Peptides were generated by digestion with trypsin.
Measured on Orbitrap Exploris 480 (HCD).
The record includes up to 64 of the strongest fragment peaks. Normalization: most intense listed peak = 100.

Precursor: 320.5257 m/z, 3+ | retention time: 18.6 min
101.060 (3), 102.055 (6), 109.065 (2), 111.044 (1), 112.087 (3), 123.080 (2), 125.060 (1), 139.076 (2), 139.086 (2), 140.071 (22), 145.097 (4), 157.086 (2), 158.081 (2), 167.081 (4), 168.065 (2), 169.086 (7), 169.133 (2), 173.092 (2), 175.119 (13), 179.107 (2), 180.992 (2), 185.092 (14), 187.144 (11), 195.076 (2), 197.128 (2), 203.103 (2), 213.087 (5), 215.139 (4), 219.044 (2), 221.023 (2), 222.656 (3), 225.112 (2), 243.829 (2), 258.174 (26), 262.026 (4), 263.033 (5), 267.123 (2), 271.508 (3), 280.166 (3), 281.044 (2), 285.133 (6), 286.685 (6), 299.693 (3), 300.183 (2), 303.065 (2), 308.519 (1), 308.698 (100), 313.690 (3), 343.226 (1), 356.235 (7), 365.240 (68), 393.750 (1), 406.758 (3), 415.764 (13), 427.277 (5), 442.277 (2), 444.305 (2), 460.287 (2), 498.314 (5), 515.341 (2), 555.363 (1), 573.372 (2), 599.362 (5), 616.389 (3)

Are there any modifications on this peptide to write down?
The answer is no.

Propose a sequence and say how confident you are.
{"ETLTALRR": "confident, 99%"}

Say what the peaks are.
102.055 (a1) | 112.087 (immonium R-NH3) | 145.097 (int(TA-CO)) | 173.092 (int(TA)) | 175.119 (y1) | 187.144 (int(TL-CO)) | 197.128 (int(TL-H2O)) | 203.103 (a2) | 213.087 (b2-H2O) | 215.139 (int(TL)) | 222.656 (y3++) | 243.829 (y6+++) | 258.174 (y4++) | 299.693 (y5-H2O++) | 300.183 (y5-NH3++) | 308.698 (y5++) | 356.235 (y6-H2O++) | 365.240 (y6++) | 406.758 (y7-H2O++) | 415.764 (y7++) | 427.277 (y3-NH3) | 442.277 (int(TALR)) | 444.305 (y3) | 498.314 (y4-NH3) | 515.341 (y4) | 599.362 (y5-NH3) | 616.389 (y5)